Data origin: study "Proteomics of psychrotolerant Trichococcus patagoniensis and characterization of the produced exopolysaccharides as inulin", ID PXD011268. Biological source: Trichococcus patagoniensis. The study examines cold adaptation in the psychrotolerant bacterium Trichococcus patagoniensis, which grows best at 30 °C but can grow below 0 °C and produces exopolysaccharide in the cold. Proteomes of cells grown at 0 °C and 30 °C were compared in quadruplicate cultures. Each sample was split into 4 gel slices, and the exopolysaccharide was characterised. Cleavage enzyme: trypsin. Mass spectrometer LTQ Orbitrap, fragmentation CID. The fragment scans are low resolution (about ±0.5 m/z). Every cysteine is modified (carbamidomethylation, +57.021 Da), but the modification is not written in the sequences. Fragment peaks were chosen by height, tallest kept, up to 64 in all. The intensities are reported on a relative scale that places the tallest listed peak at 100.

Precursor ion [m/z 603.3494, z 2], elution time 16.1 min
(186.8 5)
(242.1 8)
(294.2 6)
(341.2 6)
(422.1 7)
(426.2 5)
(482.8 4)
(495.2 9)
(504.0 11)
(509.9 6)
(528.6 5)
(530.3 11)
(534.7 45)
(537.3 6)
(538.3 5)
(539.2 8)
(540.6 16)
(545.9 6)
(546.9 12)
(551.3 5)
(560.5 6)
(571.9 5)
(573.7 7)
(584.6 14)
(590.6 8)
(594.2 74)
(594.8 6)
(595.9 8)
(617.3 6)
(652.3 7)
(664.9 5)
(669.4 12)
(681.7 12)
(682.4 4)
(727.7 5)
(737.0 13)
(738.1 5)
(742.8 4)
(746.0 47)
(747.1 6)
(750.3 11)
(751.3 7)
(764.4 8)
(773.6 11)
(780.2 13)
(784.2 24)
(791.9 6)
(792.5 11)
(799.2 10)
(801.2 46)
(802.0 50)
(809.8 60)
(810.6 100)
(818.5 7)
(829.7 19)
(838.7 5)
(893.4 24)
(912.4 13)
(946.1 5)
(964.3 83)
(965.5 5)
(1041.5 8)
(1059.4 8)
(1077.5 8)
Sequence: IKALQDDKFK, probability 99%
Modified residues: none; Molecular formula: C55H92N14O16; Calculated mass: 1204.6816 Da; Error: +2.2 ppm; Backbone bonds with an ion: 8 of 9; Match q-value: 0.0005; Protein match: Glutamate synthase (NADH) large subunit (C8U37_10539, A0A2T5IMV9); Position in protein: 579-588; Order taken from the database: Q5-D6
Labelled peaks: 964.3 (y8); 594.2 (p-H2O++); 893.4 (y7); 784.2 (b7); 912.4 (b8); 780.2 (y6); 669.4 (b6); 546.9 (y9++); 530.3 (b9++); 1059.4 (b9); 242.1 (b2); 1041.5 (b9-H2O); 422.1 (y3); 294.2 (y2); 965.5 (y8 iso1); 426.2 (b4); 482.8 (y8++)